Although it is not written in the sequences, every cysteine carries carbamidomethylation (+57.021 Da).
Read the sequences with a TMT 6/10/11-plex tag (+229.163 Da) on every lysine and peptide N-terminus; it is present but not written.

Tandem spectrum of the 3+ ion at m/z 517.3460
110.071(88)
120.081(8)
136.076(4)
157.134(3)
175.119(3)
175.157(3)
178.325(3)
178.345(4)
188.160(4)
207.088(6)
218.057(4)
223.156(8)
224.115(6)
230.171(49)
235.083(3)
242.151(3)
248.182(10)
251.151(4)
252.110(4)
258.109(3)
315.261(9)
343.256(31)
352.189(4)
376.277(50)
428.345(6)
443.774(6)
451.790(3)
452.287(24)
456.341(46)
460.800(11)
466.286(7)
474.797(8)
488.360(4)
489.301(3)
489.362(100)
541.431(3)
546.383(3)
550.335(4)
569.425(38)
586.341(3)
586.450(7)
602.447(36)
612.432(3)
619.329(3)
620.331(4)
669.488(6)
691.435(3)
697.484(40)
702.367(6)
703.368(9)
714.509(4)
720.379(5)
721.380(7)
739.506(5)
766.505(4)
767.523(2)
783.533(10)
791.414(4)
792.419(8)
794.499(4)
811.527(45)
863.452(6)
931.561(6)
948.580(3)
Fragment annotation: 376.277 = y1 +K; 489.362 = y2 +L; 602.447 = y3 +I; 739.506 = y4 +H; 343.256 = b1 +L; 456.341 = b2 +I; 569.425 = b3 +L; 697.484 = b4 +Q; 811.527 = b5 +N; 948.580 = b6 +H; 474.797 = b6++; 794.499 = b5-NH3; 931.561 = b6-NH3; 466.286 = b6-NH3++; 315.261 = a1; 428.345 = a2; 541.431 = a3; 669.488 = a4; 783.533 = a5; 223.156 = internal-HI-CO; 224.115 = internal-NH-CO; 242.151 = internal-LQ; 251.151 = internal-HI; 252.110 = internal-NH; 110.071 = imm(H); 230.171 = tag ion
Proposed sequence: LILQNHILK
Chance of being right: 0.99
Mods: only the fixed ones
Elemental formula: C67[13C]8H130N16[15N]2O16
Calculated monoisotopic mass: 1549.0121 Da
Precursor mass error: +2.6 ppm
Cleavages seen: 8 of 8
Protein match: Periostin (POSTN, Q15063)
Organism: Homo sapiens
Order taken from the database: none

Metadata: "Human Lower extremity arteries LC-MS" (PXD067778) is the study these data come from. Species sampled: Homo sapiens. Experimental condition: material: lower extremity artery. Enzyme: trypsin. These are HCD spectra acquired on TripleTOF 5600.